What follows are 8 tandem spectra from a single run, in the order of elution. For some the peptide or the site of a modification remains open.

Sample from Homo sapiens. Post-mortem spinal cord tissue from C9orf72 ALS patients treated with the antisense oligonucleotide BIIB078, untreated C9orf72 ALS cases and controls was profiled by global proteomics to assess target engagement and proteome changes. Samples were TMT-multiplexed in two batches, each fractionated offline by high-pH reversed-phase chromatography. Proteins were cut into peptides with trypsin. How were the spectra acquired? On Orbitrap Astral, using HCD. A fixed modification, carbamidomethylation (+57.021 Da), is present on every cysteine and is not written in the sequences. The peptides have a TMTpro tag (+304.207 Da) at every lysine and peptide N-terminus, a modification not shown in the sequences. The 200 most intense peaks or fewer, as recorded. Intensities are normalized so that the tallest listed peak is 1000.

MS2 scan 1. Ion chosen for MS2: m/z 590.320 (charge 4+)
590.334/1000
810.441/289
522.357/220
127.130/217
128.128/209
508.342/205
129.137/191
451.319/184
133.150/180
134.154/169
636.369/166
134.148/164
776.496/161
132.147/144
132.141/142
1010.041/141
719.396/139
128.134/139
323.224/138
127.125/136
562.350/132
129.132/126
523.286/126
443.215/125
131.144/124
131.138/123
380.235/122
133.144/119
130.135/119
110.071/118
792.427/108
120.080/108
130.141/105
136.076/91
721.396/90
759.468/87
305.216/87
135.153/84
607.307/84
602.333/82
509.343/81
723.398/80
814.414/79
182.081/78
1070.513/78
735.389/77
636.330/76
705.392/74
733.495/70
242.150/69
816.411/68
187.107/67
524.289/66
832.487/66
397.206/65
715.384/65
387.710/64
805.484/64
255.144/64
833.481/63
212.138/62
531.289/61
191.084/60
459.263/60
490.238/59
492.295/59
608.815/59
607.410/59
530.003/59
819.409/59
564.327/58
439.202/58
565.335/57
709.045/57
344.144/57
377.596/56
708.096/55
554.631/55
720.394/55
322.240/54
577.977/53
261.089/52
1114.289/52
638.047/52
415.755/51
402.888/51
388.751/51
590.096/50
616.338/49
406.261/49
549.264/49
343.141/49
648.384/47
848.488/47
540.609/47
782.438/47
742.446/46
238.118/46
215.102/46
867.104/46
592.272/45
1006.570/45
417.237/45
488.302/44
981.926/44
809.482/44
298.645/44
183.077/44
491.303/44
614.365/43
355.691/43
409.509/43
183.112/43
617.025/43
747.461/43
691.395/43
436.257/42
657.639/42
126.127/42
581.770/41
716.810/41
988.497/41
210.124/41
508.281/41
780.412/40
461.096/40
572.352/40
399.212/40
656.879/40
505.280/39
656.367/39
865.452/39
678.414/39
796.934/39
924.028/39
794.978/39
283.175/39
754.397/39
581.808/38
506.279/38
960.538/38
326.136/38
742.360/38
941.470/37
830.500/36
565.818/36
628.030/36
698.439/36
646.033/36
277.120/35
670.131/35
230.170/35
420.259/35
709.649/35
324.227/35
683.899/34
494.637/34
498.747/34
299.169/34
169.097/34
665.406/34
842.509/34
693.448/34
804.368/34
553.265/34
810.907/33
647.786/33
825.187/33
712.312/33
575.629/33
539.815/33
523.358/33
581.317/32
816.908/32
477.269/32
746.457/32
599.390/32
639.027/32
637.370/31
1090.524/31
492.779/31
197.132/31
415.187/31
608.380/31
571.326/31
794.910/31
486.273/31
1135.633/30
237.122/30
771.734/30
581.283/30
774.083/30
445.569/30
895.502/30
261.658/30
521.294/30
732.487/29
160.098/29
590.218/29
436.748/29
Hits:
1. MSLSSMEVDVQ(+0.98)APRAK [fairly confident, 90%]
Assignments: reporter ion at 126.13; reporter ion at 127.13; reporter ion at 127.13; reporter ion at 128.13; reporter ion at 128.13; reporter ion at 129.13; reporter ion at 129.14; reporter ion at 130.14; reporter ion at 130.14; reporter ion at 131.14; reporter ion at 131.14; reporter ion at 132.14; reporter ion at 132.15; reporter ion at 133.14; reporter ion at 133.15; reporter ion at 134.15; reporter ion at 134.15; reporter ion at 135.15; tag ion at 305.22; b1 at 436.26; y1 at 451.32; y6(2+) at 488.30; b2-H2O at 505.28; y2 at 522.36; b2 at 523.29; y2 M+1 at 523.36; b2 M+1 at 524.29; a3 at 608.38; b3 at 636.37; b3 M+1 at 637.37; b4-H2O at 705.39; b4 at 723.40; a5 at 782.44; b5-H2O at 792.43; b5 at 810.44; b6 at 941.47; b7 at 1070.51

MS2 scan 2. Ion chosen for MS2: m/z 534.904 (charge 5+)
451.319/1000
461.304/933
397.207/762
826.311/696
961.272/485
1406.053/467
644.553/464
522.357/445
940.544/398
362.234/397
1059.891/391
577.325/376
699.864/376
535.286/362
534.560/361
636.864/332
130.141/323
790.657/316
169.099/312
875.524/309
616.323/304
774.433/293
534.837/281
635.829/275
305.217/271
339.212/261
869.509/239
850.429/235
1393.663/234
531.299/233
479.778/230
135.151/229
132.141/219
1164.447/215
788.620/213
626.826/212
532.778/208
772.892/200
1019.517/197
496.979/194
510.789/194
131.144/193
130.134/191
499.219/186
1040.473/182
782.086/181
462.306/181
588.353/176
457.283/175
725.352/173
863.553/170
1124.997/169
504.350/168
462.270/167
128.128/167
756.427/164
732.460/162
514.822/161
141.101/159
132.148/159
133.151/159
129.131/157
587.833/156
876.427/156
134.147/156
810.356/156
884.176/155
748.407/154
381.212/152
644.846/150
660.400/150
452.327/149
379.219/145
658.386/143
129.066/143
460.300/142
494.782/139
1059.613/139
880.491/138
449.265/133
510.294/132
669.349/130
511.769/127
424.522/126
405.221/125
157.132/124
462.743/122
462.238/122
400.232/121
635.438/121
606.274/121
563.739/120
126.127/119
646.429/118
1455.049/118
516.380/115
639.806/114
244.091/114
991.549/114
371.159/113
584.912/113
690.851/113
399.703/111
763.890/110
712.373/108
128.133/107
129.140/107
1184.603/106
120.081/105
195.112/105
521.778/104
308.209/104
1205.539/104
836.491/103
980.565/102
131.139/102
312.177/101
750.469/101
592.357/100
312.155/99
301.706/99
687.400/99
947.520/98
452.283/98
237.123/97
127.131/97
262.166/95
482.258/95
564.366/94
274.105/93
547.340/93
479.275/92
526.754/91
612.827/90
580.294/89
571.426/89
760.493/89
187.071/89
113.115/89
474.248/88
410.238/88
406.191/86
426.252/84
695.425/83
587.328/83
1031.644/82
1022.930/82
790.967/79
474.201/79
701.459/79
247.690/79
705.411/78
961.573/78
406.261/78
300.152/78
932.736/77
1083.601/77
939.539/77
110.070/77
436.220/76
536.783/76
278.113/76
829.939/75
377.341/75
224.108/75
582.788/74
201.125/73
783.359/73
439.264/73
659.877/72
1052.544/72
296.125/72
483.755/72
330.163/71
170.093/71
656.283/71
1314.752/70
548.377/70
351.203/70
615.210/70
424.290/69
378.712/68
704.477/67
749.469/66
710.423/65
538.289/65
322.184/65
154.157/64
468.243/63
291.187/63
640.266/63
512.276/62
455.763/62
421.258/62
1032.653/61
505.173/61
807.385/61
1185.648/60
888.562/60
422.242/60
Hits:
1. GVPESLAS(-18.01)GEGAGAGLPALDLAK [doubtful, 10%]
2. GVPES(-18.01)LASGEGAGAGLPALDLAK [doubtful, 10%]
3. GVPESLASGE(-18.01)GAGAGLPALDLAK [doubtful, 5%]
4. GVPE(-18.01)SLASGEGAGAGLPALDLAK [doubtful, 5%]
Localization is not certain.
Assignments for the leading candidate: reporter ion at 126.13; reporter ion at 127.13; reporter ion at 128.13; reporter ion at 128.13; reporter ion at 129.13; reporter ion at 129.14; reporter ion at 130.13; reporter ion at 130.14; reporter ion at 131.14; reporter ion at 131.14; reporter ion at 132.14; reporter ion at 132.15; reporter ion at 133.15; reporter ion at 134.15; reporter ion at 135.15; GEG internal at 244.09; ALD internal at 300.15; tag ion at 305.22; ESL-H2O internal at 312.16; ESL internal at 330.16; b1 at 362.23; PALD internal at 397.21; y1 at 451.32; y1 M+1 at 452.33; b2 at 461.30; b2 M+1 at 462.31; PALDL internal at 510.29; y2 at 522.36; precursor-H2O(5+) at 531.30; y3 at 635.44; b4 at 687.40; y4-H2O at 732.46; y4 at 750.47; b5-H2O at 756.43; b5 at 774.43; y5 at 863.55; b6-H2O at 869.51; b7-H2O at 940.54; y7 at 1031.64; y7 M+1 at 1032.65

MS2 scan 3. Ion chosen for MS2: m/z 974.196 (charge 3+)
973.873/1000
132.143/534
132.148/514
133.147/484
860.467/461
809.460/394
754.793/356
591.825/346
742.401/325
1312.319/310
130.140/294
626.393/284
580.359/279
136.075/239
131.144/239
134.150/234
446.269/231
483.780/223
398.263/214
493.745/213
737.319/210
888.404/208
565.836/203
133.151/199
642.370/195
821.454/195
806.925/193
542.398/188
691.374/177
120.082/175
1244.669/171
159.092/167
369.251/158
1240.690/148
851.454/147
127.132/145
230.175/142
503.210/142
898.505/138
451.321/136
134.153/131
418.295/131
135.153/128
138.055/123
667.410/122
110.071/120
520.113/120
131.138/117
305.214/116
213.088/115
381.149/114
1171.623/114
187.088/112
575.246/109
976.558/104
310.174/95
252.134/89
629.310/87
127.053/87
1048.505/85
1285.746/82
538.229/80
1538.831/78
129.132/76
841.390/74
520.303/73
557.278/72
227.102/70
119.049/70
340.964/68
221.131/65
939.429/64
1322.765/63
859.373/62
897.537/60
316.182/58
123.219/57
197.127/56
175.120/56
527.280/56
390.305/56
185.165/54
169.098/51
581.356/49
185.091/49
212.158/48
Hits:
1. LAHPVSLCGALDYLEPDLAEK selected as M+1 [doubtful, 35%]
Assignments: imm H at 110.07; reporter ion at 127.13; reporter ion at 129.13; reporter ion at 130.14; reporter ion at 131.14; reporter ion at 131.14; reporter ion at 132.14; reporter ion at 132.15; reporter ion at 133.15; reporter ion at 133.15; reporter ion at 134.15; reporter ion at 134.15; reporter ion at 135.15; imm Y at 136.08; tag ion at 305.21; a1 at 390.31; b1 at 418.30; b6-H2O(2+) at 446.27; y1 at 451.32; y2 at 580.36; b8(2+) at 591.83; b3 at 626.39; y9(2+) at 691.37; b13(2+) at 851.45; y13-H2O(2+) at 860.47; y6 at 976.56; b12 at 1538.83

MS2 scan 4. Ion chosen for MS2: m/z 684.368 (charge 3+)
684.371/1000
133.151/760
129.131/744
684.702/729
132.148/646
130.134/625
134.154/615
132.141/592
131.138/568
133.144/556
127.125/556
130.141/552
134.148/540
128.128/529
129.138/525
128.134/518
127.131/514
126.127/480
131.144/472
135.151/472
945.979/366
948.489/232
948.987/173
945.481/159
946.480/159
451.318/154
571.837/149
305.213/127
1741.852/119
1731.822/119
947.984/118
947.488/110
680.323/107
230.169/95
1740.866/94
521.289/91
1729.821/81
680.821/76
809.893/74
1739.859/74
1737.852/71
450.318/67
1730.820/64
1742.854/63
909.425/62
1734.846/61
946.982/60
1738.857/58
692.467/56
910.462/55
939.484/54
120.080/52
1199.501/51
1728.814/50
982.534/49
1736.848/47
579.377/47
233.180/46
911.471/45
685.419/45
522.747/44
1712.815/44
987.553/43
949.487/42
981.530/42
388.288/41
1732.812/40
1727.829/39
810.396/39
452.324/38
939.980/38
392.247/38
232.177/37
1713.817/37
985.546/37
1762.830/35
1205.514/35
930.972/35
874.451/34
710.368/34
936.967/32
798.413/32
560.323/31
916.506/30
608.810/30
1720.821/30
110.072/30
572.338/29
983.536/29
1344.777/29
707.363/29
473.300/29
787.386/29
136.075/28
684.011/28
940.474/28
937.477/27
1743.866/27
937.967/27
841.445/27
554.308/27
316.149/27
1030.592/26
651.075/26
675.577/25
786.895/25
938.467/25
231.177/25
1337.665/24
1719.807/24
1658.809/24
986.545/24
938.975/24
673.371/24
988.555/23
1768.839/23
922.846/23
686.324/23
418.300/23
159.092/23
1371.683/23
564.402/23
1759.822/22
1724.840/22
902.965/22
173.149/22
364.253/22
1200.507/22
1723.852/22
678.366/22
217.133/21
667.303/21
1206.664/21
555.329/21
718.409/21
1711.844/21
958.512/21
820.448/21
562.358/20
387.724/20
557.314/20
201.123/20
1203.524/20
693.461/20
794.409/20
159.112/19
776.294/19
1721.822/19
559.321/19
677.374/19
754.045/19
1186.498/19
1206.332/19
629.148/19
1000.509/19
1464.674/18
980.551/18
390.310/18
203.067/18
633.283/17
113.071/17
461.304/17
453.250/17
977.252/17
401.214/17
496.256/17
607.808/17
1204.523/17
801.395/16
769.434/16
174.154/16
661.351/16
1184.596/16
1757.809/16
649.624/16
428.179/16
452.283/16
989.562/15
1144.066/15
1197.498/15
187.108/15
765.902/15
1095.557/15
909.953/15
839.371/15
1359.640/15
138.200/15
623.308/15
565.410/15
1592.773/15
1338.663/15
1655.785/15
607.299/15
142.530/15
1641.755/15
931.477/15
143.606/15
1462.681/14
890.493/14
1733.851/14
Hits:
1. SEWSDLLSDLQK with a sodium ion in place of a proton (+21.982 Da) (unlocalised) [fairly confident, 90%]
Assignments: reporter ion at 126.13; reporter ion at 127.13; reporter ion at 127.13; reporter ion at 128.13; reporter ion at 128.13; reporter ion at 129.13; reporter ion at 129.14; reporter ion at 130.13; reporter ion at 130.14; reporter ion at 131.14; reporter ion at 131.14; reporter ion at 132.14; reporter ion at 132.15; reporter ion at 133.14; reporter ion at 133.15; reporter ion at 134.15; reporter ion at 134.15; reporter ion at 135.15; imm W at 159.09; tag ion at 305.21; a1 at 364.25; b1 at 392.25; y1 at 451.32; y1 M+1 at 452.32; b2 at 521.29; y2-NH3 at 562.36; y7(2+) at 571.84; y7(2+) M+1 at 572.34; y2 at 579.38; precursor-H2O(3+) at 678.37; precursor(3+) at 684.37; precursor(3+) M+1 at 684.70; y3 at 692.47; b3 at 707.36; y10(2+) at 765.90; b4 at 794.41; b5 at 909.43; y5 at 916.51; b9 at 1359.64

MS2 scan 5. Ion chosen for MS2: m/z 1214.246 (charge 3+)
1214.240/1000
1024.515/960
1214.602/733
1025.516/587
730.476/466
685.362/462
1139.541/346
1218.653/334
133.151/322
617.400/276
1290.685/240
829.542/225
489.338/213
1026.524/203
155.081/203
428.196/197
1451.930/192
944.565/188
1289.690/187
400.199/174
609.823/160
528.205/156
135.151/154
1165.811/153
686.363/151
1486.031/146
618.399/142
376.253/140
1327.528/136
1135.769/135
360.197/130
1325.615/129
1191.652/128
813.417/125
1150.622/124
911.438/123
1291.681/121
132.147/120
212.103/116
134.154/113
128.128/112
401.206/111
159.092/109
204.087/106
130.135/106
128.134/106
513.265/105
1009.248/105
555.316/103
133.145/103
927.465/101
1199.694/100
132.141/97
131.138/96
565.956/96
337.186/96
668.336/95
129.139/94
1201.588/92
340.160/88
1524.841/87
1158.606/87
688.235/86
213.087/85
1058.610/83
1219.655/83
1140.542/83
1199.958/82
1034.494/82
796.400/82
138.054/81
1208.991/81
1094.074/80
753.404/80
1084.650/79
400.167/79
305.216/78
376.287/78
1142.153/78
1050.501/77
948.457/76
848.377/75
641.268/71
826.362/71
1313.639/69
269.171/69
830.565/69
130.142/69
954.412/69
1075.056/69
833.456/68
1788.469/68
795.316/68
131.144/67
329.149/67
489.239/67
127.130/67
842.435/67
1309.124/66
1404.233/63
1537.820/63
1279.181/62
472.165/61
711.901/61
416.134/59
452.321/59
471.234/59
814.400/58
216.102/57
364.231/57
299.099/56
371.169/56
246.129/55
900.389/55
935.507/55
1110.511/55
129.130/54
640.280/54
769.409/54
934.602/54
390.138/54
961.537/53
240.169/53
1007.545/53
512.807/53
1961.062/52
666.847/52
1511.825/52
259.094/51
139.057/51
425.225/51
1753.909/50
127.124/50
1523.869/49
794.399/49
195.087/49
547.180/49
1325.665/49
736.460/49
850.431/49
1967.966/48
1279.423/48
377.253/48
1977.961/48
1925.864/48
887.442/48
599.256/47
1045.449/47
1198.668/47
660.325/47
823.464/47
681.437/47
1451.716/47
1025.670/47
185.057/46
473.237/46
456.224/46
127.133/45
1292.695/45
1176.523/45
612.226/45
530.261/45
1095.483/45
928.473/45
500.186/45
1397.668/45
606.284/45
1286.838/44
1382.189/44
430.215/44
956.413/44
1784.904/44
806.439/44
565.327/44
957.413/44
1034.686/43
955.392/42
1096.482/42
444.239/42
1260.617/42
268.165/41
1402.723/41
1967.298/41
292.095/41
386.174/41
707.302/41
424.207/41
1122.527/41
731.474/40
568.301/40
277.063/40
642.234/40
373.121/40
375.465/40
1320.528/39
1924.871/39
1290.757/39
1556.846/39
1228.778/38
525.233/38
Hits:
1. ALGALVDNCAPGLCPDWEAWDPNQPVENAR selected as M+1 [confident, 99%]
Assignments: reporter ion at 127.12; reporter ion at 127.13; reporter ion at 127.13; reporter ion at 128.13; reporter ion at 128.13; reporter ion at 129.13; reporter ion at 129.14; reporter ion at 130.14; reporter ion at 130.14; reporter ion at 131.14; reporter ion at 131.14; reporter ion at 132.14; reporter ion at 132.15; reporter ion at 133.15; reporter ion at 133.15; reporter ion at 134.15; reporter ion at 135.15; PG internal at 155.08; imm W at 159.09; PN internal at 212.10; PD internal at 213.09; PGL internal at 268.17; tag ion at 305.22; PNQ internal at 340.16; y3 at 360.20; b1 at 376.25; b1 M+1 at 377.25; PGLC internal at 428.20; y4-H2O at 471.23; y4 at 489.24; b2 at 489.34; PDWE internal at 528.21; b4 at 617.40; b4 M+1 at 618.40; y6-NH3 at 668.34; y6 at 685.36; y6 M+1 at 686.36; b5 at 730.48; b5 M+1 at 731.47; y7-NH3 at 796.40; y7 at 813.42; b6 at 829.54; y8 at 927.47; y8 M+1 at 928.47; b7 at 944.57; y9 at 1024.52; y9 M+1 at 1025.52; y9 M+2 at 1026.52; b8 at 1058.61; y10-NH3 at 1122.53; y10 at 1139.54; y10 M+1 at 1140.54; b9 at 1218.65; b9 M+1 at 1219.66; b10 at 1289.69; b10 M+1 at 1290.69; b10 M+2 at 1291.68; b10 M+3 at 1292.70; y11 at 1325.62; b13 at 1556.85

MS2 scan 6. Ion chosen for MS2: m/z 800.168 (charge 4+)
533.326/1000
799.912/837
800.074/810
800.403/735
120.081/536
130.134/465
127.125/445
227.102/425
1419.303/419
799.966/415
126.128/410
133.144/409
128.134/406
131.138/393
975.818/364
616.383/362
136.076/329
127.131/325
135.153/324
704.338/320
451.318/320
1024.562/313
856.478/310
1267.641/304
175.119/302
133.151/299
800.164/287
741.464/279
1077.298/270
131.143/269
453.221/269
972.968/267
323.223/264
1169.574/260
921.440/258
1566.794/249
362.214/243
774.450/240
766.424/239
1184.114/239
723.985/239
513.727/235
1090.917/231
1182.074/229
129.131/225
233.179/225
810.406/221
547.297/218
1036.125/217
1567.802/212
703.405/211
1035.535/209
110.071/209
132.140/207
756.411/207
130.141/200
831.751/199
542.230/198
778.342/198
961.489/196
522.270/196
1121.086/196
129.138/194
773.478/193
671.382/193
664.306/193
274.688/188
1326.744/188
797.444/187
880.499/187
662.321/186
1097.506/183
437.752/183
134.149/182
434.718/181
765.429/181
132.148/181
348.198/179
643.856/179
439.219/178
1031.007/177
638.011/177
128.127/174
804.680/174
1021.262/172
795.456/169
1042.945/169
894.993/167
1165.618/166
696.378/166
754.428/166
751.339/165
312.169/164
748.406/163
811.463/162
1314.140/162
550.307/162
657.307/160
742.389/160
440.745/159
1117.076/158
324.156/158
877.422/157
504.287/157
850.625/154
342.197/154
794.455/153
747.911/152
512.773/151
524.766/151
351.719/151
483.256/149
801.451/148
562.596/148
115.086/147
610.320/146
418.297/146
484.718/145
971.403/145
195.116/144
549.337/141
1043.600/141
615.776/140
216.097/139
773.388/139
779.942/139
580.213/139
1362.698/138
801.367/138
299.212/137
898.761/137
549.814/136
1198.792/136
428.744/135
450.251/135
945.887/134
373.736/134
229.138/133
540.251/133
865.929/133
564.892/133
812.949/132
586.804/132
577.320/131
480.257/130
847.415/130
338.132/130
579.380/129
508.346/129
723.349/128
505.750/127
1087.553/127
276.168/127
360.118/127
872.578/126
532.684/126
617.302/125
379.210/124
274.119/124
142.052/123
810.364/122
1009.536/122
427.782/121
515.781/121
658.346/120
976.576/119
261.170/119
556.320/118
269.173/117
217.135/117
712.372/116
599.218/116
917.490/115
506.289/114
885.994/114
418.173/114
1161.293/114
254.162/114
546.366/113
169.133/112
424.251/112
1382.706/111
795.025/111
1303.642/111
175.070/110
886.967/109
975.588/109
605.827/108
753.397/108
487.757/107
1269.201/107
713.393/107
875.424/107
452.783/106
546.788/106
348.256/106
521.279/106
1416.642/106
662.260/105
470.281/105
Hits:
1. VEPPELPADLQHWISYNEASSQLLR selected as M+1 [leaning, 70%]
2. VEPPELPADLQ(+0.98)HWISYNEASSQLLR [doubtful, 15%]
The extra dalton could be deamidation or an isotope peak.
Assignments for the leading candidate: imm H at 110.07; reporter ion at 126.13; reporter ion at 127.13; reporter ion at 127.13; reporter ion at 128.13; reporter ion at 128.13; reporter ion at 129.13; reporter ion at 129.14; reporter ion at 130.13; reporter ion at 130.14; reporter ion at 131.14; reporter ion at 131.14; reporter ion at 132.14; reporter ion at 132.15; reporter ion at 133.14; reporter ion at 133.15; reporter ion at 134.15; reporter ion at 135.15; imm Y at 136.08; y1 at 175.12; y7-NH3(2+) at 379.21; b2 at 533.33; y5 at 616.38; y6 at 703.41; y7 at 774.45; b5 at 856.48; y11 at 1267.64; y12-H2O at 1362.70; y13 at 1566.79; y13 M+1 at 1567.80

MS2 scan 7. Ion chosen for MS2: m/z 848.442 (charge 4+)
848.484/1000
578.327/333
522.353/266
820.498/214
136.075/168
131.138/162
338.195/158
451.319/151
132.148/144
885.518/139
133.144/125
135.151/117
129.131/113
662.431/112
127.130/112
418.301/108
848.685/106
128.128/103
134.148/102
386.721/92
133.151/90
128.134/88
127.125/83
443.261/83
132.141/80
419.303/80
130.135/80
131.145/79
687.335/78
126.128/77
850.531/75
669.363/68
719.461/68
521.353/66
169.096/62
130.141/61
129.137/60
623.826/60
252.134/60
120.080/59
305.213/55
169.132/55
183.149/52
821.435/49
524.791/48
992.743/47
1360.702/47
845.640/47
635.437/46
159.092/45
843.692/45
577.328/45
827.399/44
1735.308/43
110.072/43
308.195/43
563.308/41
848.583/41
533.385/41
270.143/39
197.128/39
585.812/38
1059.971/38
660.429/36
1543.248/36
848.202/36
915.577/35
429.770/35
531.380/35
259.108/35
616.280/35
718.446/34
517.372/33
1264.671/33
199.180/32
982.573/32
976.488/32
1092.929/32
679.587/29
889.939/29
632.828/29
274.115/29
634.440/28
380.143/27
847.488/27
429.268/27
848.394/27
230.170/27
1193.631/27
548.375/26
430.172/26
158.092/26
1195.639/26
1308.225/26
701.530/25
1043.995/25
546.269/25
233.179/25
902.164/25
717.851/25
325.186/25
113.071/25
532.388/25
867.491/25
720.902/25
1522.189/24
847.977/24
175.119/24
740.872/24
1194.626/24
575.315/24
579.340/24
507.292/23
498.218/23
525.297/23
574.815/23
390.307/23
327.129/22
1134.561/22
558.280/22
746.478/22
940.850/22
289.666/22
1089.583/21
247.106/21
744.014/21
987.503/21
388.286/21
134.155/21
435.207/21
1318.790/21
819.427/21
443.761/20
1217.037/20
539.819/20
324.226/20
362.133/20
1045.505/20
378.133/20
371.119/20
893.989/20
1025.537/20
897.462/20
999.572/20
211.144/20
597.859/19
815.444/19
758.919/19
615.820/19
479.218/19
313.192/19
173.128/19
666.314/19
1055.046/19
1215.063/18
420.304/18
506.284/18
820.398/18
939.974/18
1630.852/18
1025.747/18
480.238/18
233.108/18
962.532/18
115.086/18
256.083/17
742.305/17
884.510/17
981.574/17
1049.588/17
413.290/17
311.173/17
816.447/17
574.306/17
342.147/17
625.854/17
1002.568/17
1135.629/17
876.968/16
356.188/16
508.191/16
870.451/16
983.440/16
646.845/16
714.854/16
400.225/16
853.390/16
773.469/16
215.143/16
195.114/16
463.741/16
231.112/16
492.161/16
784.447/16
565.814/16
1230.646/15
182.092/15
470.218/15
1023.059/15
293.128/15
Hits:
1. AMAPPIYTDVLEFDDGTPATMSQIAK [fairly confident, 90%]
Assignments: imm F at 120.08; reporter ion at 126.13; reporter ion at 127.13; reporter ion at 127.13; reporter ion at 128.13; reporter ion at 128.13; reporter ion at 129.13; reporter ion at 129.14; reporter ion at 130.14; reporter ion at 130.14; reporter ion at 131.14; reporter ion at 131.15; reporter ion at 132.14; reporter ion at 132.15; reporter ion at 133.14; reporter ion at 133.15; reporter ion at 134.15; reporter ion at 134.16; reporter ion at 135.15; imm Y at 136.08; TPA-H2O internal at 252.13; TPA internal at 270.14; tag ion at 305.21; PPI internal at 308.20; YTD-H2O internal at 362.13; YTD internal at 380.14; y1 at 451.32; b2 at 507.29; y2 at 522.35; y8(2+) at 577.33; b3 at 578.33; y9(2+) at 625.85; y3 at 635.44; PPIYTD internal at 687.34; y4-NH3 at 746.48; y5 at 850.53; b6 at 885.52; y6 at 981.57; y17-H2O(2+) at 1055.05; y8-H2O at 1135.63; b9 at 1264.67

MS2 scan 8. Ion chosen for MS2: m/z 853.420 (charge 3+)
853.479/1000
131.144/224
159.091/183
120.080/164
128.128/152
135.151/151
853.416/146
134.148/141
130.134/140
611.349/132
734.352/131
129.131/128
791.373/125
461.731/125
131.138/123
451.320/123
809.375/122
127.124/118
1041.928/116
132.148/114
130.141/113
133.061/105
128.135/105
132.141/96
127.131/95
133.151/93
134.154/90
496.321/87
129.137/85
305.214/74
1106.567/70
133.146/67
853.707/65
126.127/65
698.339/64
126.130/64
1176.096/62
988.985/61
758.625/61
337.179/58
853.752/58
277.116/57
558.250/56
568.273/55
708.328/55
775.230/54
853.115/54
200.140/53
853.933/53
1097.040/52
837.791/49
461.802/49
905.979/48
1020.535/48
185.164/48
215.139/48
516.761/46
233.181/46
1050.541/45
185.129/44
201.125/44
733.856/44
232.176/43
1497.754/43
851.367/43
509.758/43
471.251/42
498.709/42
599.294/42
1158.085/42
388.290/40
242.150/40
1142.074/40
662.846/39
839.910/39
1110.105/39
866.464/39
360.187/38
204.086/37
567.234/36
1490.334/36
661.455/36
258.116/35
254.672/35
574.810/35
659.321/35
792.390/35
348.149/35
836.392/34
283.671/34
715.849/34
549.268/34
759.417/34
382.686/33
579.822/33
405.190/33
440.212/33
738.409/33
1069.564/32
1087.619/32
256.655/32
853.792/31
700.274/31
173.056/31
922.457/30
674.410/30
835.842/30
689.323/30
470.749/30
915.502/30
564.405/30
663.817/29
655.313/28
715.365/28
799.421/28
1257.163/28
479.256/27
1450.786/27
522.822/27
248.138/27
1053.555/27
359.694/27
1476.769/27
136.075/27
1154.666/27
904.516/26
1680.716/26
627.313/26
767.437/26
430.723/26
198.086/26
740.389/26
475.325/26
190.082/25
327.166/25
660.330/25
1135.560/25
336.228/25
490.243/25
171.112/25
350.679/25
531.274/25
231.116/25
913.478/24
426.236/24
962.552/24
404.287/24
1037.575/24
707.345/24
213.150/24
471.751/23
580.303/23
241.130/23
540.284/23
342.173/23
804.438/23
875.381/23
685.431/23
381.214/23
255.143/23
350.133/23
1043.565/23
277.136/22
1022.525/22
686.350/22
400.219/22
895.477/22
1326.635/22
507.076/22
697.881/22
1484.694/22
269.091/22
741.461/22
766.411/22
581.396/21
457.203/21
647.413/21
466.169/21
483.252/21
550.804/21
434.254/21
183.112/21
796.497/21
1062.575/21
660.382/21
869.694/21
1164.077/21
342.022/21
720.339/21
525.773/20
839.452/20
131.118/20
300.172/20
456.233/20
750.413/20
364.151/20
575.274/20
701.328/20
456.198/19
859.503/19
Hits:
1. ENCTLQFESAWVLTNIASGN [fairly confident, 90%]
Assignments: imm F at 120.08; reporter ion at 126.13; reporter ion at 126.13; reporter ion at 127.12; reporter ion at 127.13; reporter ion at 128.13; reporter ion at 128.14; reporter ion at 129.13; reporter ion at 129.14; reporter ion at 130.13; reporter ion at 130.14; reporter ion at 131.14; reporter ion at 131.14; reporter ion at 132.14; reporter ion at 132.15; reporter ion at 133.15; reporter ion at 133.15; reporter ion at 134.15; reporter ion at 134.15; reporter ion at 135.15; imm W at 159.09; y2-NH3 at 173.06; y2 at 190.08; y3 at 277.12; tag ion at 305.21; y4 at 348.15; b1 at 434.25; b2-NH3 at 531.27; y6-NH3 at 558.25; y6 at 575.27; b3 at 708.33; b4-H2O at 791.37; b4 at 809.38; precursor(3+) at 853.42; precursor(3+) M+1 at 853.75; b5 at 922.46; b8 at 1326.64; b10 at 1484.69